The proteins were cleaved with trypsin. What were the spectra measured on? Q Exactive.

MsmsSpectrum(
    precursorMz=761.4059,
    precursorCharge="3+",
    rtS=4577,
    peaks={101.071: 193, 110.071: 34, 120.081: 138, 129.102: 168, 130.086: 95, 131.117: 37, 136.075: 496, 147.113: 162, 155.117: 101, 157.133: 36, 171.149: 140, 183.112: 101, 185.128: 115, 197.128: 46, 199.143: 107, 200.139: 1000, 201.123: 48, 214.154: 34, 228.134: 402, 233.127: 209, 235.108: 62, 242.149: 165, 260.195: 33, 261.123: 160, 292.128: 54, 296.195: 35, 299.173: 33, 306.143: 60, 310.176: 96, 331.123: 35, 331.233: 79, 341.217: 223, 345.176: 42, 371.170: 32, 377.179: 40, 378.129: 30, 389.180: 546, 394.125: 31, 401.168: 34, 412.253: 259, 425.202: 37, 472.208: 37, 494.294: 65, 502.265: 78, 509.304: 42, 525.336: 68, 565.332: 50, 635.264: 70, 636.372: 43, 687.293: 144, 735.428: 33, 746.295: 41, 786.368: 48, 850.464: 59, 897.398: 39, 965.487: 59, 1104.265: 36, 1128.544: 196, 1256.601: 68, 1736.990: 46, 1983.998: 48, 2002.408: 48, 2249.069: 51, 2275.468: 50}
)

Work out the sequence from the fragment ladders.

The precursor at m/z 761.4059 with charge 3+ has a neutral mass of 2281.196 Da.

Reading the y ions from the C-terminus, with water plus a proton (19.018) as the start:
y1 147.113: +128.095 = K
y2 260.195: +113.082 = L/I
y3 331.233: +71.038 = A
y4 494.294: +163.061 = Y
y5 565.332: +71.038 = A
y6 636.372: +71.040 = A
y7 735.428: +99.056 = V
y8 850.464: +115.036 = D
y9 965.487: +115.023 = D
y10 1128.544: +163.057 = Y
y11 1256.601: +128.057 = Q
Remainder from the last y ion to MH+: 1025.60 = an unread stretch

The b series is read from the N-terminus and starts from a proton (1.007):
b2 228.134: +227.127 = a gap (could be A + R, or L/I + N, or Q + V, in either order)
b3 341.217: +113.083 = L/I
b4 412.253: +71.036 = A
b5 525.336: +113.083 = L/I

Given the precursor mass, the b ion at 525.336 and the y ion at 1256.601 break bonds that are 501.27 apart: an unread stretch

Reading, N- to C-terminus: <gap 227.127>LAL<gap 501.27>QYDDVAAYALK (unresolved stretches are given as masses). Leu and Ile weigh the same, so both are written L.

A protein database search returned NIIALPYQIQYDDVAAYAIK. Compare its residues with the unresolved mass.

227.127: NI, 227.127 by calculation
501.27: PYQI, 501.259 by calculation
Its calculated mass is 2281.199 Da, and the precursor gives 2281.196.

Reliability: 99%
Explained peaks:
101.071,immonium Q
129.102,y1-H2O
130.086,y1-NH3
136.075,immonium Y
147.113,y1
157.133,int. IA-CO
185.128,int. IA
200.139,a2
214.154,int. QI-CO
228.134,b2
233.127,int. PY-CO
235.108,int. AY
242.149,int. QI
260.195,y2
261.123,int. PY
292.128,int. YQ
306.143,int. AAY
310.176,y6-NH3(2+)
331.233,y3
341.217,b3
377.179,int. AAYA
389.180,int. PYQ
394.125,int. YDD
401.168,int. DDVA
412.253,b4
494.294,y4
502.265,int. LPYQ
525.336,b5
565.332,y5
636.372,y6
735.428,y7
850.464,y8
965.487,y9
1128.544,y10
1256.601,y11